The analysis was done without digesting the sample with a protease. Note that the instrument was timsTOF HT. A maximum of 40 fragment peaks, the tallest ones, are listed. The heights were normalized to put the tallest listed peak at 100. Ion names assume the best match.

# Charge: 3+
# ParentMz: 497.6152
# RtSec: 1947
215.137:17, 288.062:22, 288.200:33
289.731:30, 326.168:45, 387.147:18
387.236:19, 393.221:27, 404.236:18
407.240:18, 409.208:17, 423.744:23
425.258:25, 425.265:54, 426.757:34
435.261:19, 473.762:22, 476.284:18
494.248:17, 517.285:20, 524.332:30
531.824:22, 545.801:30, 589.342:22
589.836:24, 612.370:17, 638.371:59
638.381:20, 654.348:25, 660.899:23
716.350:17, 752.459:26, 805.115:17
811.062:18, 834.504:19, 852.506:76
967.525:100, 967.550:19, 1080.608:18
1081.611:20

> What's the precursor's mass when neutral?
A neutral mass of 1489.824 Da follows from (m/z − 1.00728) × 3.

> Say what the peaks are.
288.200	y2
425.265	y3
524.332	y4
638.371	y5
852.506	y7
426.757	y7^2+
1080.608	y9
589.342	y10^2+
967.525	b9
834.504	y7-H2O
215.137	a2
654.348	internal PLDTIN
1081.611	y9 isotope

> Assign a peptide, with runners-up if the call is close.
LEAPLDTINVHLR, firm, 99%

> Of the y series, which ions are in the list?
y2, y3, y4, y5, y7, y9 and y10.